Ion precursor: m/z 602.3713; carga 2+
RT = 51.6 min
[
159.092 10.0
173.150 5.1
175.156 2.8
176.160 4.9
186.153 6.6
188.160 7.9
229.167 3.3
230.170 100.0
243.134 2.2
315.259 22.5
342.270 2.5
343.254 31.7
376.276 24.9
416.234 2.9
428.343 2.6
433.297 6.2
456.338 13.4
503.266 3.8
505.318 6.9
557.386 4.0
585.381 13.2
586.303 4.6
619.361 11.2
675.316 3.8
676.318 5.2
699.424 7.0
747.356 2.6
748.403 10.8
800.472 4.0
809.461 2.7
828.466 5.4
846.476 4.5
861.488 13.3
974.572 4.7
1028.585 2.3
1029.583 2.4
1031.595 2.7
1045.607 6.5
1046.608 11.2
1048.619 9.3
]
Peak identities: {"y1 +K[+229.1629]": 376.276, "y4 +AGD": 619.361, "y5 +E": 748.403, "y6 +I": 861.488, "b1 +[+229.1629]-L": 343.254, "b2 +I": 456.338, "b3 +E": 585.381, "b6 +AGD": 828.466, "a1": 315.259, "a2": 428.343, "a3": 557.386, "a6": 800.472, "tag ion": 230.170}
Interpretation: [+229.1629]-LIEAGDK[+229.1629] (0.80); else something else (0.20)

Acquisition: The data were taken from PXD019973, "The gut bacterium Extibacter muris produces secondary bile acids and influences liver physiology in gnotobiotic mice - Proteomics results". The sample analysed here came from Mus musculus. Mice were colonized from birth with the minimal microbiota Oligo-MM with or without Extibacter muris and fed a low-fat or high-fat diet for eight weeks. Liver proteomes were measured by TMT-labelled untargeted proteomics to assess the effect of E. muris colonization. Conditions of this sample: material: liver. The digestion used trypsin. Instrument = Q Exactive HF.